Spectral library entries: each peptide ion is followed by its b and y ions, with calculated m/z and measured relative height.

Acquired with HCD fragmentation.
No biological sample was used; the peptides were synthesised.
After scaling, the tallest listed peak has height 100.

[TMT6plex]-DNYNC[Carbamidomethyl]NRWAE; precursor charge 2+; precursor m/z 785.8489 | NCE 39
148.060	18	y1
219.098	14	y2
345.197	100	b1
405.177	5	y3
459.240	67	b2
561.278	11	y4
583.764	27	b7(2+)
622.303	39	b3
675.321	8	y5
676.804	5	b8(2+)
712.322	5	b9(2+)
736.346	38	b4
835.352	8	y6
896.377	11	b5
949.394	10	y7
1010.420	16	b6
1112.458	7	y8
1226.501	29	y9

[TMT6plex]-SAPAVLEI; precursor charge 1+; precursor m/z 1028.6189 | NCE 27
317.202	16	b1
374.229	1	y3
388.239	81	b2
485.292	4	b3
556.329	39	b4
641.387	34	y6
655.398	100	b5
712.424	10	y7
768.482	73	b6
897.524	74	b7

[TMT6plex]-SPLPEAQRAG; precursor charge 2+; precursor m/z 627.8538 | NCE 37
147.076	3	y2
303.178	4	y3
317.202	51	b1
364.688	5	y7(2+)
414.255	2	b2
431.236	3	y4
502.273	28	y5
527.339	52	b3
554.819	23	b8(2+)
590.338	4	b9(2+)
631.316	3	y6
728.369	42	y7
753.434	36	b5
824.472	17	b6
841.453	7	y8
938.505	100	y9
952.530	9	b7

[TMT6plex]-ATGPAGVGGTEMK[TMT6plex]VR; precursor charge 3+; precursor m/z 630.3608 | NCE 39
175.119	64	y1
274.187	7	y2
301.207	47	b1
316.226	1	y3(2+)
381.747	10	y4(2+)
402.255	29	b2
446.268	2	y5(2+)
459.276	100	b3
496.792	1	y6(2+)
525.302	5	y7(2+)
553.813	6	y8(2+)
556.329	7	b4
603.347	3	y9(2+)
627.366	31	b5
631.445	2	y3
631.858	6	y10(2+)
667.377	5	y11(2+)
684.388	78	b6
715.903	13	y12(2+)
744.414	11	y13(2+)
762.486	12	y4
783.456	11	b7
794.938	8	y14(2+)
808.448	4	b13(2+)
840.478	5	b8
857.982	4	b14(2+)
891.528	5	y5
897.499	5	b9
992.576	4	y6
998.547	4	b10
1049.598	12	y7
1106.619	50	y8
1127.589	5	b11
1205.687	9	y9
1258.630	4	b12
1262.709	18	y10
1333.746	13	y11
1430.799	6	y12
1487.820	3	y13

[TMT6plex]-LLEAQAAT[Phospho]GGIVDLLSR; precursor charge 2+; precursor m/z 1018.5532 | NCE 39
175.119	23	y1
262.151	10	y2
343.254	92	b1
375.235	7	y3
456.338	51	b2
488.319	100	y4
585.381	64	b3
603.346	13	y5
656.418	35	b4
702.414	9	y6
784.477	47	b5
815.499	4	y7
855.514	35	b6
872.520	5	y8
926.551	14	b7
929.541	36	y9

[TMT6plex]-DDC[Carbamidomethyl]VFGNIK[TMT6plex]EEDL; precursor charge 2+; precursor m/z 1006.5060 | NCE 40
345.197	41	b1
460.224	100	b2
620.255	78	b3
719.323	47	b4
754.403	13	b9(2+)
818.924	9	b10(2+)
862.472	27	y5
866.392	31	b5
883.445	6	b11(2+)
923.413	26	b6
940.959	13	b12(2+)
975.556	10	y6
1037.456	59	b7
1089.599	5	y7
1146.620	18	y8
1150.540	20	b8
1293.689	11	y9
1392.757	2	y10
1552.788	3	y11

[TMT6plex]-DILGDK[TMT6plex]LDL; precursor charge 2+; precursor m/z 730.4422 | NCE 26
345.197	10	b1
458.281	8	b2
550.839	5	b6(2+)
571.365	8	b3
607.381	12	b7(2+)
664.895	100	b8(2+)
717.471	22	y4
743.414	21	b5
832.498	2	y5
889.519	8	y6
1002.603	6	y7
1115.687	5	y8

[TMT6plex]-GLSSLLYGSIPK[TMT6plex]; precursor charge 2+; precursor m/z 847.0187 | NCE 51
287.192	75	b1
376.276	29	y1
400.276	46	b2
473.328	61	y2
487.308	65	b3
574.340	100	b4
687.424	49	b5
800.508	20	b6
963.571	4	b7
1020.593	3	b8

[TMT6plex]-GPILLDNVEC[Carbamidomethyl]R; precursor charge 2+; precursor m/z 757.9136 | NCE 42
175.119	59	y1
287.192	64	b1
335.150	100	y2
384.244	12	b2
464.192	7	y3
497.328	53	b3
563.261	6	y4
610.413	48	b4
677.304	60	y5
723.497	9	b5
792.331	7	y6
838.524	29	b6
905.415	6	y7
952.567	18	b7
1018.499	7	y8
1051.635	2	b8
1131.583	1	y9
1180.677	1	b9
1228.635	4	y10

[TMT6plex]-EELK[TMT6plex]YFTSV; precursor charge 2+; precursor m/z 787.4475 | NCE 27
205.118	4	y2
306.166	3	y3
359.213	19	b1
453.234	2	y4
479.802	30	b4(2+)
488.255	25	b2
561.334	34	b5(2+)
601.339	9	b3
616.298	2	y5
634.868	85	b6(2+)
685.392	100	b7(2+)
728.908	66	b8(2+)
1086.640	8	y7
1121.661	2	b5
1215.682	8	y8